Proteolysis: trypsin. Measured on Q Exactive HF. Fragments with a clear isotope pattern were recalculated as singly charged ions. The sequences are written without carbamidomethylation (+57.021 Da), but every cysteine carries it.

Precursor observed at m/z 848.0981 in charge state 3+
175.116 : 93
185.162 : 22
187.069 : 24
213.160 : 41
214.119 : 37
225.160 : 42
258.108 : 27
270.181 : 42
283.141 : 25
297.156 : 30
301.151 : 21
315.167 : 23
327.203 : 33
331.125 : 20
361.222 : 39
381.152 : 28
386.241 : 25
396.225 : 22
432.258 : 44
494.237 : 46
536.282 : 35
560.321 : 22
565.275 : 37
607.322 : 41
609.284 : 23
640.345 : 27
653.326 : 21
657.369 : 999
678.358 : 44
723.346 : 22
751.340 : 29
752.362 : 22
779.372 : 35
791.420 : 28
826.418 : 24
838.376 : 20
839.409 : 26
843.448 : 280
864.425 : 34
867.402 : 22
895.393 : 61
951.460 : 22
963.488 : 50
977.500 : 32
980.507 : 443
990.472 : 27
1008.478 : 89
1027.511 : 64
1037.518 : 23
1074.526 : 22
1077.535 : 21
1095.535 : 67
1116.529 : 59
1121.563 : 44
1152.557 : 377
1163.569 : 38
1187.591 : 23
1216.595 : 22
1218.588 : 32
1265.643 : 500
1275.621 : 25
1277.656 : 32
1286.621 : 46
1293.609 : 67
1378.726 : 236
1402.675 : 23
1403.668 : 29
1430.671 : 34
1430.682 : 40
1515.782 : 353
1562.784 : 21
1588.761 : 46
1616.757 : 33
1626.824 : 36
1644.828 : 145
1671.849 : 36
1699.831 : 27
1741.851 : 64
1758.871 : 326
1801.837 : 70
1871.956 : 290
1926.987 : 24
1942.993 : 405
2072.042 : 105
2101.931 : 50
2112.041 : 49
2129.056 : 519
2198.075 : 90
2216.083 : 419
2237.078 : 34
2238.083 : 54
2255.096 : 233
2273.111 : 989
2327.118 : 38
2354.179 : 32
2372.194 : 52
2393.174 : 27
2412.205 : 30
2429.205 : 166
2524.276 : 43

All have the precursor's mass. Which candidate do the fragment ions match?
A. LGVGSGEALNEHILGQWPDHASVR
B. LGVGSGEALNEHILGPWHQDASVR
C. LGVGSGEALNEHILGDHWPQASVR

C; LGVGSGEALNEHILGDHWPQASVR. How many b and y ions does each candidate match? 22 for A, 22 for B and 27 for C.

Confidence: confident, 99%
Fragment matches:
mz,ion
361.222,y3
432.258,y4
560.321,y5
657.369,y6
843.448,y7
980.507,y8
1095.535,y9
1152.557,y10
1265.643,y11
1378.726,y12
1515.782,y13
1644.828,y14
1758.871,y15
1871.956,y16
1942.993,y17
2072.042,y18
2129.056,y19
2216.083,y20
2273.111,y21
2372.194,y22
2429.205,y23
270.181,b3
327.203,b4
1027.511,b11
1277.656,b13
1562.784,b16
1699.831,b17
640.345,y6-NH3
826.418,y7-NH3
963.488,y8-NH3
1077.535,y9-H2O
1626.824,y14-H2O
1741.851,y15-NH3
2112.041,y19-NH3
2198.075,y20-H2O
2255.096,y21-H2O
2354.179,y22-H2O
396.225,b5-H2O
653.326,b8-H2O
1671.849,a17
214.119,int GVG
258.108,int GEA
297.156,int PQA
301.151,int GVGS
331.125,int GSGE
381.152,int NEH
494.237,int LNEH